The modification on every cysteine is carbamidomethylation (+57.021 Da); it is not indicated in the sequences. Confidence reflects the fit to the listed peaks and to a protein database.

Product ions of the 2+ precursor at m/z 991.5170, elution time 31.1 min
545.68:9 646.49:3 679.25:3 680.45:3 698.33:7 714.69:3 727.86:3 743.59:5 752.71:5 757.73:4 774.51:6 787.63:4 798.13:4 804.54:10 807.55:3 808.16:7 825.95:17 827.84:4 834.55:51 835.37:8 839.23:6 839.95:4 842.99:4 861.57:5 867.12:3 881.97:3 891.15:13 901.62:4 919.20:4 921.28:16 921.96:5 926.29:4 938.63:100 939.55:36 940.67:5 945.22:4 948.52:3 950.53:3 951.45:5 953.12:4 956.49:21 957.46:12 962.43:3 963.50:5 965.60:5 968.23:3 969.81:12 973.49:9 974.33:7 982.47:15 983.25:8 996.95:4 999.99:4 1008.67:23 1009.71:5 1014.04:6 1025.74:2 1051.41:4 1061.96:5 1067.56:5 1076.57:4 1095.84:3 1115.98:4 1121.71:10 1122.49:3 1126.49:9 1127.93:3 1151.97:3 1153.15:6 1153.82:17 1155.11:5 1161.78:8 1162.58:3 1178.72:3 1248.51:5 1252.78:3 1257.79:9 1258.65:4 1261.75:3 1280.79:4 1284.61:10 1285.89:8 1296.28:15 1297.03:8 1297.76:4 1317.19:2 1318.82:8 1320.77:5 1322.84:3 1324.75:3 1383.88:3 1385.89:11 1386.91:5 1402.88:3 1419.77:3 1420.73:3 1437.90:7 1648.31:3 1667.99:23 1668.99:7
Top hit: NSLPNATYIGFTGTPISTK
P(correct): 99%
PTMs: none
Error: +1.9 ppm
Share of listed intensity explained: 30%
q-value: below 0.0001
Source protein: Type I restriction enzyme endonuclease subunit (B2M23_14885, A0AAC9QW72)
Precursor neutral mass: 1981.019 Da
Fragment ions:
- y6+, 646.49
- y8+, 804.54
- y16++, 834.55
- b8+, 861.57
- y17++, 891.15
- b9-H2O+, 956.49
- b9-H2O+ isotope, 957.46
- p-H2O++, 982.47
- y10+, 1008.67
- y10+ isotope, 1009.71
- y11+, 1121.71
- b11+, 1178.72
- b12-H2O+, 1261.75
- b13-H2O+, 1318.82
- y13+, 1385.89
- y13+ isotope, 1386.91
- b14-H2O+, 1419.77
- b14+, 1437.90
- y16+, 1667.99
- y16+ isotope, 1668.99

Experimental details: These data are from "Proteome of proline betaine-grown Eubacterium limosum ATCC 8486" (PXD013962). The sample derives from Eubacterium limosum. Anaerobic cultures harvested at OD600 0.45; cryogrinding, RIPA and urea/thiourea lysis, TCA precipitation, trypsin digestion; 2D LC (high-pH C18, 8 fractions, then low-pH C18) on Orbitrap Fusion with CID/ETD ion-trap MS2. The sample: strain: ATCC 8486; material: cells; medium: defined medium with 50 mM proline betaine; treatment: growth substrate proline betaine. The proteins had been digested by trypsin. The spectra were recorded on Orbitrap Fusion. Fragment m/z values are accurate only to about 0.5.